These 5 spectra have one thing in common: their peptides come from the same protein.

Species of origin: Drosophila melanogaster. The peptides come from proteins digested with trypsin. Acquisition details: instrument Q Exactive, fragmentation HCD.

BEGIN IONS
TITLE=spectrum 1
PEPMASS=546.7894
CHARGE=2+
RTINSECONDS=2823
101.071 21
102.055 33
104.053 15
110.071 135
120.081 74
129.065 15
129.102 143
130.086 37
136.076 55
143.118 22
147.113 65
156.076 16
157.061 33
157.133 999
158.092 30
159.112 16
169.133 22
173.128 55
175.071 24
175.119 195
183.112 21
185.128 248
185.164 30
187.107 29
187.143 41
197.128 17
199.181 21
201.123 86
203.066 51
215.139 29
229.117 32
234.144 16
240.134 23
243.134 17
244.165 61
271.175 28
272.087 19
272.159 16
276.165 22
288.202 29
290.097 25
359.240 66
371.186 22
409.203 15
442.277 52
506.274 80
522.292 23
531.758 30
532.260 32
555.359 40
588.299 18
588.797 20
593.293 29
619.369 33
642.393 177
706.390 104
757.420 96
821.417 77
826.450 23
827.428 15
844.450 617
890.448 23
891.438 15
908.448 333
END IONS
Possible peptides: {"AISDSLM(+15.99)AIR": 0.99}
Interpreted peaks: 104.053 = immonium M, 157.133 = a2, 158.092 = y1-NH3, 173.128 = int(IS-CO), 175.071 = int(SD-CO), 175.119 = y1, 183.112 = int(IS-H2O), 185.128 = b2, 201.123 = int(IS), 203.066 = int(SD), 244.165 = a3, 271.175 = y2-NH3, 272.087 = int(SDS-H2O), 272.159 = b3, 288.202 = y2, 290.097 = int(SDS), 359.240 = y3, 442.277 = y4-CH4SO, 506.274 = y4, 555.359 = y5-CH4SO, 642.393 = y6-CH4SO, 706.390 = y6, 757.420 = y7-CH4SO, 821.417 = y7, 844.450 = y8-CH4SO, 908.448 = y8

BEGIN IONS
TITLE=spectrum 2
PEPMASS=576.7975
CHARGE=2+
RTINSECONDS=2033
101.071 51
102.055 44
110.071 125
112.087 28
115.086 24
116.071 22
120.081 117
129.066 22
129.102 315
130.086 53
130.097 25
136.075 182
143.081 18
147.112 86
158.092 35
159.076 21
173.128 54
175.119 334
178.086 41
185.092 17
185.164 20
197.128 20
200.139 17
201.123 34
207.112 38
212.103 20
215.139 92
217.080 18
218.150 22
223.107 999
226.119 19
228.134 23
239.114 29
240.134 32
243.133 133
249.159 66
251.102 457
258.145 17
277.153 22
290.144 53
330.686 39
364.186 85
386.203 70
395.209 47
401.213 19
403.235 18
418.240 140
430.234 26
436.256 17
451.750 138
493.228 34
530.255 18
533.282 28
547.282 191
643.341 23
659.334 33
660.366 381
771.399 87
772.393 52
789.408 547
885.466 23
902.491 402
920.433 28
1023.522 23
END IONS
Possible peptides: {"SYIELEKDR": 0.99}
Interpreted peaks: 102.055 = immonium E, 112.087 = immonium R-NH3, 136.075 = immonium Y, 158.092 = y1-NH3, 175.119 = y1, 215.139 = int(IE-CO), 223.107 = a2, 240.134 = int(EK-H2O), 243.133 = int(IE), 249.159 = int(YI-CO), 251.102 = b2, 258.145 = int(EK), 277.153 = int(YI), 290.144 = y2, 330.686 = y5 2+, 364.186 = b3, 386.203 = y6-H2O 2+, 395.209 = y6 2+, 401.213 = y3-NH3, 418.240 = y3, 451.750 = y7 2+, 493.228 = b4, 530.255 = y4-NH3, 533.282 = y8 2+, 547.282 = y4, 643.341 = y5-NH3, 660.366 = y5, 771.399 = y6-H2O, 789.408 = y6, 885.466 = y7-NH3, 902.491 = y7

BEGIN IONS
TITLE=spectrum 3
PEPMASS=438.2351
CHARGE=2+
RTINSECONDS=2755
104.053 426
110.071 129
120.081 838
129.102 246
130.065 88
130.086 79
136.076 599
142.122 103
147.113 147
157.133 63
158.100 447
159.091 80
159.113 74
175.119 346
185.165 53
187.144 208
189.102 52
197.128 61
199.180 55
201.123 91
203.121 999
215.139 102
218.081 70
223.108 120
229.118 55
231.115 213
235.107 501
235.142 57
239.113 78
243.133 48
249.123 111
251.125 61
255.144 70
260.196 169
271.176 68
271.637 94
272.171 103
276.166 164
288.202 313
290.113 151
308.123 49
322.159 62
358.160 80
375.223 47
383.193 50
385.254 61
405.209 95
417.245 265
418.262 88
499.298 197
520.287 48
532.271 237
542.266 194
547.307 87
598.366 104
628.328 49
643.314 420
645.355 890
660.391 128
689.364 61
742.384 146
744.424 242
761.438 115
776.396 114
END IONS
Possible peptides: {"MVLDEIR": 0.99}
Interpreted peaks: 104.053 = immonium M, 175.119 = y1, 203.121 = a2, 231.115 = b2, 271.176 = y2-NH3, 288.202 = y2, 358.160 = int(LDE), 417.245 = y3, 532.271 = y4, 628.328 = y5-NH3, 645.355 = y5, 744.424 = y6

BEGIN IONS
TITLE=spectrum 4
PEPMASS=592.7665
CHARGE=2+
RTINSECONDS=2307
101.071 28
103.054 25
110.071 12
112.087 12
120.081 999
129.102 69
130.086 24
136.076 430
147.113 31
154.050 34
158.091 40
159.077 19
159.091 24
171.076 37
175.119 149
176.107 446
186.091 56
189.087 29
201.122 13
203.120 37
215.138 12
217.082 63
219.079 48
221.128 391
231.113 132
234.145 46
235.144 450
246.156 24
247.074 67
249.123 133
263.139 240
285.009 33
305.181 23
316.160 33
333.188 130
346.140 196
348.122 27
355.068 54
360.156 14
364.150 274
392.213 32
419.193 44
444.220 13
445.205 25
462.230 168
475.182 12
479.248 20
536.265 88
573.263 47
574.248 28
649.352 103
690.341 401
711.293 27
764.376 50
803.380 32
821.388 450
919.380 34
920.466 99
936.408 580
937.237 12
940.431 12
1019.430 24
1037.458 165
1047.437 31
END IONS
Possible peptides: {"FTDMVEESAR": 0.99}
Interpreted peaks: 112.087 = immonium R-NH3, 120.081 = immonium F, 158.091 = y1-NH3, 159.077 = int(SA), 175.119 = y1, 189.087 = int(TD-CO), 217.082 = int(TD), 219.079 = int(DM-CO), 221.128 = a2, 231.113 = b2-H2O, 246.156 = y2, 247.074 = int(DM), 249.123 = b2, 316.160 = y3-NH3, 333.188 = y3, 346.140 = b3-H2O, 348.122 = int(TDM), 360.156 = int(MVE), 364.150 = b3, 444.220 = y4-H2O, 445.205 = y4-NH3, 462.230 = y4, 475.182 = int(DMVE), 573.263 = y5-H2O, 574.248 = y5-NH3, 690.341 = y6, 821.388 = y7, 919.380 = y8-NH3, 936.408 = y8, 1037.458 = y9

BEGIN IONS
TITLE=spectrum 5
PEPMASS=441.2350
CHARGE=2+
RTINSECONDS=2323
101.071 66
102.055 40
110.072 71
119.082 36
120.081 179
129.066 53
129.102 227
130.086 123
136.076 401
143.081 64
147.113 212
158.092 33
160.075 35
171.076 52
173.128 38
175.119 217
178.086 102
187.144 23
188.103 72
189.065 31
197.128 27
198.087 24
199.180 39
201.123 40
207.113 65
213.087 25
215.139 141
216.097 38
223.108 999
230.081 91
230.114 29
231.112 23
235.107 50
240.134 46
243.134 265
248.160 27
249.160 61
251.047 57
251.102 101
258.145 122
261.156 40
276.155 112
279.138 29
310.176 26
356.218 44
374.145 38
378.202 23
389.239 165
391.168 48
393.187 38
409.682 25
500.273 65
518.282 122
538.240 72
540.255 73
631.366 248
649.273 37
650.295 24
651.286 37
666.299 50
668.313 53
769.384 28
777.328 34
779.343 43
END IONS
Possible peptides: {"SYIELEK": 0.99}
Interpreted peaks: 102.055 = immonium E, 129.102 = y1-H2O, 130.086 = y1-NH3, 136.076 = immonium Y, 147.113 = y1, 215.139 = int(IE-CO), 223.108 = a2, 243.134 = int(IE), 251.102 = b2, 258.145 = y2-H2O, 276.155 = y2, 356.218 = int(IEL), 389.239 = y3, 500.273 = y4-H2O, 518.282 = y4, 631.366 = y5

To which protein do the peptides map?
Discs large 5, isoform A (Dlg5, Q9VKG8).